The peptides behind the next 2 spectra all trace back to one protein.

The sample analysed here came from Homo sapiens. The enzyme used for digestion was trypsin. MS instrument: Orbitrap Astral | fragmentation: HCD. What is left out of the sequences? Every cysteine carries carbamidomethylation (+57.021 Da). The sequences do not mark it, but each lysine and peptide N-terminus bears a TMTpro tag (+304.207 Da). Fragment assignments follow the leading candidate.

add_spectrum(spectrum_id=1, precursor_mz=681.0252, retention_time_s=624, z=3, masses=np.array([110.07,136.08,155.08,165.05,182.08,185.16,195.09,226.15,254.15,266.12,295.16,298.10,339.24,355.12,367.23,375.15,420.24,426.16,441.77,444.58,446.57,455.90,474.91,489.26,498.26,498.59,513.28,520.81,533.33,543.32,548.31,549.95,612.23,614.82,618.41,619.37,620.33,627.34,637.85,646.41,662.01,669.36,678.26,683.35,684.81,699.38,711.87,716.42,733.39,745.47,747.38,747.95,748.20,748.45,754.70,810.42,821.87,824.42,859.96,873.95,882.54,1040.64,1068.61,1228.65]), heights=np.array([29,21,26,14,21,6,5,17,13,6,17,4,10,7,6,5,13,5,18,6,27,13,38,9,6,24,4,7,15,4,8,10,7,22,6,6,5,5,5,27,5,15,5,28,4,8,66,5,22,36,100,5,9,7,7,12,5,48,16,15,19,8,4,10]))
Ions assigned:
110.07,imm(H)
136.08,imm(Y)
155.08,internal PG
182.08,y1
195.09,internal HG
254.15,internal PGV
266.12,internal HGA
295.16,y2
298.10,internal CH
355.12,internal CHG
367.23,internal PGVI
420.24,b1
426.16,internal CHGA
441.77,b5²⁺
533.33,b2
548.31,y5
614.82,b7²⁺
618.41,a3
646.41,b3
683.35,b8²⁺
711.87,b9²⁺
745.47,b4
747.38,b10²⁺
824.42,b12²⁺
873.95,b13²⁺
882.54,b5
1068.61,b6
1228.65,b7
Suggested sequence: DLLVHWCHGAPGVIY (secure)

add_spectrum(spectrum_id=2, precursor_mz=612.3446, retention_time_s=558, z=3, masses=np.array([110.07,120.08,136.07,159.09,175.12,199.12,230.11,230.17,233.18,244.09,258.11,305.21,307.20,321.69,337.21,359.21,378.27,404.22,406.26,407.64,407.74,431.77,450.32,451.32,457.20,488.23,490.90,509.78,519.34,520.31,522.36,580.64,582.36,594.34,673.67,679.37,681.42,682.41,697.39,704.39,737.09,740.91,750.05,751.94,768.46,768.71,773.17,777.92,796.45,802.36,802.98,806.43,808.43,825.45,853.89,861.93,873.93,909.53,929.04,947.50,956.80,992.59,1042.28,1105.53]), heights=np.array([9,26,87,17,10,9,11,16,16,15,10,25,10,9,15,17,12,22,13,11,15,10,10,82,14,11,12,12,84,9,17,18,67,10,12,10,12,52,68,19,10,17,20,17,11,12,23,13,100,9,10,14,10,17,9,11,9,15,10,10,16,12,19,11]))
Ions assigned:
136.07,imm(Y)
230.11,internal TQ
244.09,internal QD
305.21,tag ion
378.27,a1
404.22,y4-H2O²⁺
406.26,b1
451.32,y1
519.34,b2
582.36,y2
679.37,y3-H2O
682.41,b3
697.39,y3
768.46,a4
796.45,b4
825.45,y4
909.53,b5
Suggested sequence: TLYNLTQDMK (secure)

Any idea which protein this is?
Glutathione S-transferase LANCL1 (LANCL1, O43813).

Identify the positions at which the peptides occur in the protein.
DLLVHWCHGAPGVIY (270-284), TLYNLTQDMK (334-343).

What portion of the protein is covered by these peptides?
Coverage = 25/399 residues = 6%.